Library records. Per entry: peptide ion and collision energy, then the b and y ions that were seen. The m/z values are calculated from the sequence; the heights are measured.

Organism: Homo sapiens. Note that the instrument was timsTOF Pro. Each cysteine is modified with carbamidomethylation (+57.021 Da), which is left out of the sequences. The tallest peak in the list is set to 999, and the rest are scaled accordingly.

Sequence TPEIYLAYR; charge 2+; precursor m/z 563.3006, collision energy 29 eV
199.108 334 b2
328.150 633 b3
338.182 213 y2
409.219 249 y3
441.234 173 b4
522.303 217 y4
604.298 219 b5
685.367 999 y5
717.382 235 b6
788.419 147 b7
798.451 492 y6
927.493 404 y7
1024.546 113 y8

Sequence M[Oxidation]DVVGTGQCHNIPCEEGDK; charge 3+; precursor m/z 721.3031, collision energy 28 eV
263.070 583 b2
362.138 999 b3
417.669 317 y7^2
461.206 309 b4
619.276 304 b6
713.316 523 b13^2
772.317 291 y13^2
834.330 43 y7
851.351 386 y15^2
900.886 364 y16^2
950.420 442 y17^2

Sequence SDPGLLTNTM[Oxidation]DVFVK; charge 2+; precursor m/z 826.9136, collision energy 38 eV
357.140 999 b4
393.250 450 y3
470.225 738 b5
583.309 895 b6
607.345 385 y5
684.356 450 b7
754.380 411 y6
855.428 464 y7
899.447 901 b9
969.471 320 y8
1070.519 444 y9
1183.603 444 y10
1353.708 287 y12

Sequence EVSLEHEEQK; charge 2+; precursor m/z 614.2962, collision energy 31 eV
404.214 753 y3
670.315 784 y5
799.358 999 y6
953.421 953 b8
999.474 983 y8

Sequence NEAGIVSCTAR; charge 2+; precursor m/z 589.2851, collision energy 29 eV
244.093 245 b2
246.156 195 y2
315.130 704 b3
347.204 198 y3
372.151 488 b4
485.235 148 b5
507.234 379 y4
584.304 25 b6
594.266 561 y5
693.335 999 y6
806.419 429 y7
863.440 981 y8
934.477 542 y9
1063.520 241 y10

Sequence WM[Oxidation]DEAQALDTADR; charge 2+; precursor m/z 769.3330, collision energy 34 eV
334.122 920 b2
361.183 999 y3
462.231 402 y4
577.258 927 y5
578.192 633 b4
649.229 510 b5
690.342 194 y6
761.379 244 y7
777.287 151 b6
848.324 625 b7
889.437 625 y8
960.474 129 y9
961.408 510 b8
1089.517 611 y10
1177.483 345 b10
1204.544 439 y11

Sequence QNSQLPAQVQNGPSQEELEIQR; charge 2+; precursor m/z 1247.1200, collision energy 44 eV
303.178 291 y2
416.262 345 y3
545.304 199 y4
571.283 999 b5
739.373 96 b7
867.432 373 b8
966.500 171 b9
1094.559 341 b10
1399.681 235 y12

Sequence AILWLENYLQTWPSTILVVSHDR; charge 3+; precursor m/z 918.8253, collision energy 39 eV
298.213 555 b3
484.292 465 b4
514.237 673 y4
520.298 708 y9^2
597.376 160 b5
612.341 652 y11^2
613.305 673 y5
705.380 437 y12^2
712.374 645 y6
726.419 999 b6
819.934 444 y14^2
825.458 270 y7
876.476 874 y15^2
958.007 958 y16^2
1079.550 721 y18^2
1136.092 458 y19^2
1223.674 361 y11
1229.132 513 y20^2
1285.674 354 y21^2

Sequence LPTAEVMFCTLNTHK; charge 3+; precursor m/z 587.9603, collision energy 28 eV
284.172 285 y2
306.677 447 y5^2
312.192 383 b3
385.219 306 y3
437.216 306 y7^2
499.262 279 y4
510.750 999 y8^2
512.271 172 b5
576.270 426 y9^2
611.340 411 b6
612.346 285 y5
625.805 355 y10^2
690.326 165 y11^2
713.394 172 y6
725.844 322 y12^2
742.380 123 b7
776.368 294 y13^2
824.895 319 y14^2
873.425 294 y7
889.449 40 b8
1020.493 187 y8
1049.479 187 b9
1151.534 28 y9